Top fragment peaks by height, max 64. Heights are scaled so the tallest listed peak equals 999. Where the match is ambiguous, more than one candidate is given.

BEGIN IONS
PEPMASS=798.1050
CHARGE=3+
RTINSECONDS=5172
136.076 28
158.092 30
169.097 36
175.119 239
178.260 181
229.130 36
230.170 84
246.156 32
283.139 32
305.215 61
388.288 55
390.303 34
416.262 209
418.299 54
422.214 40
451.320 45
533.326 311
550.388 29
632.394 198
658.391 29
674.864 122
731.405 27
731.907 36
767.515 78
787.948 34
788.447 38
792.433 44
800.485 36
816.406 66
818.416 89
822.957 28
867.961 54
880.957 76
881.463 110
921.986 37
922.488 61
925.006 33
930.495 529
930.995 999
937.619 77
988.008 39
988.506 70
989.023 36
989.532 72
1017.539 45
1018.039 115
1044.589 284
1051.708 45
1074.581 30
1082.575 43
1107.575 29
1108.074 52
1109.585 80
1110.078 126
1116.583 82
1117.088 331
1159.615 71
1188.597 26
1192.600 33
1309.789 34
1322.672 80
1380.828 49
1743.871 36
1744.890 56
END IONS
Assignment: (tmtpro)-IDVPANRYDLLC(cam)LEGLAR (99%)
Modifications: a TMTpro tag on the N-terminus and carbamidomethylation on C12 | Molecular formula: C99[13C]7H175N27[15N]2O31S | Precursor mass error: +1.1 ppm | Backbone bonds with an ion: 14 of 17 | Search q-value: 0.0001 | Species: Mus musculus | Neutral mass: 2391.293 Da
Fragment assignments:
- imm. Y, 136.076
- y1-NH3, 158.092
- internal PA, 169.097
- y1, 175.119
- y2-NH3, 229.130
- y2, 246.156
- internal PAN, 283.139
- cleaved tag, 305.215
- a1, 390.303
- y4, 416.262
- b1, 418.299
- b2, 533.326
- b3, 632.394
- y6, 658.391
- b9^2, 674.864
- b10^2, 731.405
- b10^2 13C, 731.907
- b11^2, 787.948
- b11^2 13C, 788.447
- prec-NH3^3, 792.433
- b5, 800.485
- y7, 818.416
- b12^2, 867.961
- y15^2, 880.957
- y15^2 13C, 881.463
- y16-NH3^2, 921.986
- y16-NH3^2 13C, 922.488
- y16^2, 930.495
- y16^2 13C, 930.995
- y17^2, 988.008
- y17^2 13C, 988.506
- b14^2, 989.023
- b14^2 13C, 989.532
- b15^2, 1017.539
- y9, 1044.589
- y10, 1159.615
- y11, 1322.672
- y15-NH3, 1743.871

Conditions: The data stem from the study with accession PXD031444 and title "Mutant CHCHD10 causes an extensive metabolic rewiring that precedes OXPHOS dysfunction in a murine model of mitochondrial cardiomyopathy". The specimen is from Mus musculus. Sample details: material: heart. The peptides result from digestion with trypsin. MS instrument: Orbitrap Fusion Lumos | fragmentation: HCD.